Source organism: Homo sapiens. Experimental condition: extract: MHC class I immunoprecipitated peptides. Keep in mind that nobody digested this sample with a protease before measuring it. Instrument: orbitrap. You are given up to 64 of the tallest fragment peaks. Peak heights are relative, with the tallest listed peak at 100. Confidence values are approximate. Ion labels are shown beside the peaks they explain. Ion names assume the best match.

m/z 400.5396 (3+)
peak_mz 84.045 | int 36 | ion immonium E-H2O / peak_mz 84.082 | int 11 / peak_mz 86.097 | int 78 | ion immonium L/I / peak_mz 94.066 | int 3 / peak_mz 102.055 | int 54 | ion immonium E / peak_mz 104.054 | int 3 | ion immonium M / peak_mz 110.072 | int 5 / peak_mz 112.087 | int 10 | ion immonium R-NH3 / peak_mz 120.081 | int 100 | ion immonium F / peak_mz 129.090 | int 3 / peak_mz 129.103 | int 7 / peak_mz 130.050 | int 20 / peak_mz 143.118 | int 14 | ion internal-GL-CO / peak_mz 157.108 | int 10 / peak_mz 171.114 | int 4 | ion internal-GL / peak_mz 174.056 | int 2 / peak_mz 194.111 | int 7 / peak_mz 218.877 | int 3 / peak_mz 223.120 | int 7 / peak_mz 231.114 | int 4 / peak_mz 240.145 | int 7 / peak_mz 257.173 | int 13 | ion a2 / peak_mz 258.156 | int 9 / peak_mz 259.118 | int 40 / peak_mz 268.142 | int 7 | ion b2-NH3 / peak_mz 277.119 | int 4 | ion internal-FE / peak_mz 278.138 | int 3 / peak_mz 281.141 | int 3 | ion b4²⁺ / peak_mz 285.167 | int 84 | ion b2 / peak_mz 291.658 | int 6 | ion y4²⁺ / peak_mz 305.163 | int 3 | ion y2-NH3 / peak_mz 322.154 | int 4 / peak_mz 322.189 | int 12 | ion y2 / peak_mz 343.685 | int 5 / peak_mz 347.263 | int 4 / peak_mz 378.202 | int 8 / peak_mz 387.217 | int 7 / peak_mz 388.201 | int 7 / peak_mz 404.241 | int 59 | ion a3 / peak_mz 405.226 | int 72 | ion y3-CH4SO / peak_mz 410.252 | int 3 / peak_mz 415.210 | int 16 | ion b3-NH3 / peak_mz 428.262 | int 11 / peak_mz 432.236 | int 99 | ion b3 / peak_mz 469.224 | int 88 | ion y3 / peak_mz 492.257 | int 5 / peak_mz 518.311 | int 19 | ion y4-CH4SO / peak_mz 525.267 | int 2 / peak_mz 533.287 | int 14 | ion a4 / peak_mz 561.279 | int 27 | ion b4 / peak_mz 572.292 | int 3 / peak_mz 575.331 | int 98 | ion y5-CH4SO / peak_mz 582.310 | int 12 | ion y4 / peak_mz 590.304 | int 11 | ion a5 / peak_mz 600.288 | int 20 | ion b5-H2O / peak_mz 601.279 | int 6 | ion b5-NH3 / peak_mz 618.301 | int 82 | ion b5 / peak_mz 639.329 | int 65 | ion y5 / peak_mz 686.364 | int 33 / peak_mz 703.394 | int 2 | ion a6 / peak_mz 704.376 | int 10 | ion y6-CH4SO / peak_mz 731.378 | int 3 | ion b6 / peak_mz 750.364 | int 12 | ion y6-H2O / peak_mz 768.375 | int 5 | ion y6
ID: RQFEGLM[Oxidation]RF - almost certain, 99%
Modified residues: oxidation on M7 | Mass error: +4.4 ppm | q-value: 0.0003 | Protein: Two pore channel protein 1 (TPCN1, Q9ULQ1) | Location: 361-369 | Taxon: Homo sapiens